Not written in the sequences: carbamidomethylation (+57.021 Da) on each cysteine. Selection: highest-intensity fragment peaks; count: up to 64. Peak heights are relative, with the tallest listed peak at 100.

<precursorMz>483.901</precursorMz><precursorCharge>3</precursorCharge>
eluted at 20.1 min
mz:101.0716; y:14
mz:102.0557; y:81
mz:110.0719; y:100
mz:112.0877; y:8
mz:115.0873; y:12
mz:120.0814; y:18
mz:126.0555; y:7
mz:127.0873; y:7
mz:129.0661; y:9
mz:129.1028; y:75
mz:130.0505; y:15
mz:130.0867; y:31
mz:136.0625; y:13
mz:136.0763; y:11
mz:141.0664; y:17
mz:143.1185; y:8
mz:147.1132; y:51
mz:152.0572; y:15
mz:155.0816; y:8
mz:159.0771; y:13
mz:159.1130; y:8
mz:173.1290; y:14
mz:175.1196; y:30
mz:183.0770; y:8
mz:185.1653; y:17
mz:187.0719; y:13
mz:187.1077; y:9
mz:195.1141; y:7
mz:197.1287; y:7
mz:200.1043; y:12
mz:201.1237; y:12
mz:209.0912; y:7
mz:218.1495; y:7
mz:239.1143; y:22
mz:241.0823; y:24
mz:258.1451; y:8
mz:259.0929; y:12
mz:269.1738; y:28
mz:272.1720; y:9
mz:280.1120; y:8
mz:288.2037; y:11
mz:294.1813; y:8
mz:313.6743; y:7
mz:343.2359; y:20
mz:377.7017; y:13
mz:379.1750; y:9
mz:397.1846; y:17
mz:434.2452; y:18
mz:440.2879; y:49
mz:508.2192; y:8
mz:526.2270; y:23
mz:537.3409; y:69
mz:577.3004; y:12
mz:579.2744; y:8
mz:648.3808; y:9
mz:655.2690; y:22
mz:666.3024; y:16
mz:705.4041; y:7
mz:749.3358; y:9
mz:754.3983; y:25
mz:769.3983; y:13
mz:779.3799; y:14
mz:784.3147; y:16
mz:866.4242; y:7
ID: HTSAEEEEPPPVK (secure)
PTMs: none
Formula: C62H96N16O24
Cleavages seen: 9 of 12
Peak labels:
mz:101.0716; y:14; ann:unknown
mz:102.0557; y:81; ann:imm E
mz:110.0719; y:100; ann:imm H
mz:112.0877; y:8; ann:unknown
mz:115.0873; y:12; ann:unknown
mz:120.0814; y:18; ann:unknown
mz:126.0555; y:7; ann:unknown
mz:127.0873; y:7; ann:unknown
mz:129.0661; y:9; ann:unknown
mz:129.1028; y:75; ann:y1-H2O
mz:130.0505; y:15; ann:unknown
mz:130.0867; y:31; ann:y1-NH3
mz:136.0625; y:13; ann:unknown
mz:136.0763; y:11; ann:unknown
mz:141.0664; y:17; ann:unknown
mz:143.1185; y:8; ann:unknown
mz:147.1132; y:51; ann:y1
mz:152.0572; y:15; ann:unknown
mz:155.0816; y:8; ann:unknown
mz:159.0771; y:13; ann:unknown
mz:159.1130; y:8; ann:unknown
mz:173.1290; y:14; ann:unknown
mz:175.1196; y:30; ann:unknown
mz:183.0770; y:8; ann:unknown
mz:185.1653; y:17; ann:unknown
mz:187.0719; y:13; ann:unknown
mz:187.1077; y:9; ann:unknown
mz:195.1141; y:7; ann:unknown
mz:197.1287; y:7; ann:unknown
mz:200.1043; y:12; ann:unknown
mz:201.1237; y:12; ann:unknown
mz:209.0912; y:7; ann:unknown
mz:218.1495; y:7; ann:unknown
mz:239.1143; y:22; ann:b2
mz:241.0823; y:24; ann:unknown
mz:258.1451; y:8; ann:unknown
mz:259.0929; y:12; ann:unknown
mz:269.1738; y:28; ann:y5++
mz:272.1720; y:9; ann:unknown
mz:280.1120; y:8; ann:unknown
mz:288.2037; y:11; ann:unknown
mz:294.1813; y:8; ann:PPV internal
mz:313.6743; y:7; ann:unknown
mz:343.2359; y:20; ann:y3
mz:377.7017; y:13; ann:unknown
mz:379.1750; y:9; ann:b4-H2O
mz:397.1846; y:17; ann:b4
mz:434.2452; y:18; ann:unknown
mz:440.2879; y:49; ann:y4
mz:508.2192; y:8; ann:b5-H2O
mz:526.2270; y:23; ann:b5
mz:537.3409; y:69; ann:y5
mz:577.3004; y:12; ann:unknown
mz:579.2744; y:8; ann:unknown
mz:648.3808; y:9; ann:unknown
mz:655.2690; y:22; ann:b6
mz:666.3024; y:16; ann:unknown
mz:705.4041; y:7; ann:unknown
mz:749.3358; y:9; ann:unknown
mz:754.3983; y:25; ann:unknown
mz:769.3983; y:13; ann:unknown
mz:779.3799; y:14; ann:unknown
mz:784.3147; y:16; ann:b7
mz:866.4242; y:7; ann:unknown

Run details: Taxonomy: Homo sapiens. Conditions of this sample: treatment: vehicle (DMSO); time: 7 h; method: label-free. For digestion, trypsin was used. For these spectra the fragmentation method was HCD.